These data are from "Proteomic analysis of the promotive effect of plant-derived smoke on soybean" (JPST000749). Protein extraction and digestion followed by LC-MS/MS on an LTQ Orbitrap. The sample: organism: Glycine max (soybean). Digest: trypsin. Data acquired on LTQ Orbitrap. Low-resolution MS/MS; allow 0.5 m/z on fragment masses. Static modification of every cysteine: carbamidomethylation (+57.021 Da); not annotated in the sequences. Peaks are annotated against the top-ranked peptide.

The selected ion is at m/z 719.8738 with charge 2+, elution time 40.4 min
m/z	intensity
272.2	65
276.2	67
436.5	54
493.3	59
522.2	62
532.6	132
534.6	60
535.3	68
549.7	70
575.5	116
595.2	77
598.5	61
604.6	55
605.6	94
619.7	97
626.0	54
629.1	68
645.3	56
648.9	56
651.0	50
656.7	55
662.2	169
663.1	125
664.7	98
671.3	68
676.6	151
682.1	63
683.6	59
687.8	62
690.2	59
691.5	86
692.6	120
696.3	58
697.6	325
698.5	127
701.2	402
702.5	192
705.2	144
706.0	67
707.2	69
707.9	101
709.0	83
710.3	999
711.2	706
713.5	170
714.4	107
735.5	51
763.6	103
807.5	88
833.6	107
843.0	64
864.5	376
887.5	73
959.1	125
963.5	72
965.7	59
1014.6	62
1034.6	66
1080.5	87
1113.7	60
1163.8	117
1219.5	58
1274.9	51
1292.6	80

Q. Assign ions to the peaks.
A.
- 619.7: y5
- 676.6: y6 +G
- 807.5: y7 +M
- 864.5: y8 +G
- 1034.6: y10 +AV
- 1163.8: y11 +E
- 276.2: b2 +FQ
- 575.5: b5 +EAV
- 763.6: b7 +GM
- 1080.5: b10 +GPY
- 1292.6: b12 +LV
- 735.5: a7

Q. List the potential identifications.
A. FQEAVGMGPYLVK - 0.99

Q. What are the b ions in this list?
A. b2, b5, b7, b10 and b12.

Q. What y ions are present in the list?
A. y5, y6, y7, y8, y10 and y11.